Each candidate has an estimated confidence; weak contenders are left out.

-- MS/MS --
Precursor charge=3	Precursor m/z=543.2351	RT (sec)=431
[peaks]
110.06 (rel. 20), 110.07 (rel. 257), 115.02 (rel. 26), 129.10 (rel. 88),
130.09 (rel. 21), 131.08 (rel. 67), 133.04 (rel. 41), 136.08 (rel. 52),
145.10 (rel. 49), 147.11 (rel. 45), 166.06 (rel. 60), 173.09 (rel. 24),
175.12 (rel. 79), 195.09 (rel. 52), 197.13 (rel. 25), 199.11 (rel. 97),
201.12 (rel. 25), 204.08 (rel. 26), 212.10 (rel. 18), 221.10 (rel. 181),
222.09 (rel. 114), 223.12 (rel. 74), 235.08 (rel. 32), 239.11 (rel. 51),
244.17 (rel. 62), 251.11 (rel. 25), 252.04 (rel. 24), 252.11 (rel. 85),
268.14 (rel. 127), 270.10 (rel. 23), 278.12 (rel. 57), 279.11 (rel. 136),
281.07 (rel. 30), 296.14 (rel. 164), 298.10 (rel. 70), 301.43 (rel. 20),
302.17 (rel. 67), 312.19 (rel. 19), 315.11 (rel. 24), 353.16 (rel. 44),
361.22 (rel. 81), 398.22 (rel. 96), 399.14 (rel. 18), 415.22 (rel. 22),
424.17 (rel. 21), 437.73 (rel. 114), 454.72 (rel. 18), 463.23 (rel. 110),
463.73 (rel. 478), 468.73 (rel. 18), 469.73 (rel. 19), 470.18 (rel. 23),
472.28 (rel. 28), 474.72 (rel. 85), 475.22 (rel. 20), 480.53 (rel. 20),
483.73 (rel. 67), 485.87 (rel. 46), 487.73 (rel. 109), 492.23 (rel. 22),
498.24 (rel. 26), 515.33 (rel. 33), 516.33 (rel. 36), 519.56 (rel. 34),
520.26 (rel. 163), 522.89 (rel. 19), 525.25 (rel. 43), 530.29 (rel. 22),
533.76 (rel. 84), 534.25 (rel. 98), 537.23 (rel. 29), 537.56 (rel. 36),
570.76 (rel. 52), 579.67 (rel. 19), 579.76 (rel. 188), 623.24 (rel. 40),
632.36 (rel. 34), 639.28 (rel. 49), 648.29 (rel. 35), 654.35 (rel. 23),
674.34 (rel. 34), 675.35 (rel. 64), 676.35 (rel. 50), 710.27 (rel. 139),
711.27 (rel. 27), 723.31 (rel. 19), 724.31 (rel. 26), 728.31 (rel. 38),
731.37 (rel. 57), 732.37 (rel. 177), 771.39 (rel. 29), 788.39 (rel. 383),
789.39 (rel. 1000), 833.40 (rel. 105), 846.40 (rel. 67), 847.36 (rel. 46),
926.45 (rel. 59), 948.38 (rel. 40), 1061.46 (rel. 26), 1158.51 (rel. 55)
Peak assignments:
mz,ion
175.12,y1 +R
623.24,y4 +C[Carbamidomethyl]QC[Carbamidomethyl]
710.27,y5 +S
424.17,y6++ +H
948.38,y7 +T
1061.46,y8 +L
1158.51,y9 +P
579.76,y9++
648.29,y10++ +H
728.31,y11++ +C[Carbamidomethyl]
485.87,y11+++
519.56,y12+++ +T
173.09,b2 +AT
470.18,b4 +C[Carbamidomethyl]H
570.76,y9-H2O++
639.28,y10-H2O++
315.11,b3-H2O
145.10,a2
537.23,p-H2O+++
537.56,p-NH3+++
110.07,immonium H
133.04,immonium C(cam)
Possible identities:
- ATC[Carbamidomethyl]HPLTHSC[Carbamidomethyl]QC[Carbamidomethyl]R	firm, 98%
Modifications: carbamidomethylation on C3, carbamidomethylation on C10 and carbamidomethylation on C12; Error: +1.3 ppm; Matched intensity: 18%; Bond coverage: 10 of 12; Protein's organism: Danio rerio; Neutral mass: 1626.683 Da

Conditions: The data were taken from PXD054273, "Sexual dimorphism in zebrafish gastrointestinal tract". Species sampled: Danio rerio. Conditions of this sample: material: gastrointestinal tract. The peptides result from digestion with trypsin. Fragmentation by HCD; spectra measured on Q Exactive HF.